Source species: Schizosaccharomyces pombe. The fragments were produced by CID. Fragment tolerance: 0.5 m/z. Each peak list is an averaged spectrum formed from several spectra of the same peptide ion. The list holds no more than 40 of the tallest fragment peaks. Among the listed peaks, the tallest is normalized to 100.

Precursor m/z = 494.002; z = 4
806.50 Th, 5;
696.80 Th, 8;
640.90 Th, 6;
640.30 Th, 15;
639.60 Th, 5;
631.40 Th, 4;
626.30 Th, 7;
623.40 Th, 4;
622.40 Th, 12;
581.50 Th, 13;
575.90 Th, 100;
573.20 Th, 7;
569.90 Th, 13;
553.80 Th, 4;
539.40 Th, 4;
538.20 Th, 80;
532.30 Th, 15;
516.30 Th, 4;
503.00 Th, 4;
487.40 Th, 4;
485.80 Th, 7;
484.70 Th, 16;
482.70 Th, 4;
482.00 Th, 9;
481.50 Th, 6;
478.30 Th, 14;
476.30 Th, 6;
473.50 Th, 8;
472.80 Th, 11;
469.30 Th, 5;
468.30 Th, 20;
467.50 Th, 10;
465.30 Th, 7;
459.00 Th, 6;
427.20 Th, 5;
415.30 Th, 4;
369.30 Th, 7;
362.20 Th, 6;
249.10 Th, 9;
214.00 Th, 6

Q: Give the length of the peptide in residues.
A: Its length is 17 residues.

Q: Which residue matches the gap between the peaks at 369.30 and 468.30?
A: Measured gap 99.00 versus residue mass 99.07: a match to valine (V).

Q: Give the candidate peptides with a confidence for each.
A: TM(+15.99)IPASIHC(+57.02)DHLIVGHR
Est. probability: 99%

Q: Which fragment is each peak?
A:
- 575.90: y15^3
- 538.20: y14^3
- 468.30: y4
- 640.30: b11^2
- 532.30: y14-H2O^3 or y14-NH3^3
- 581.50: y5
- 622.40: y10^2
- 249.10: b2
- 482.00: y12^3
- 696.80: b12^2
- 369.30: y3
- 362.20: b3
- 806.50: y14^2
- 469.30: y4 isotope
- 553.80: y9^2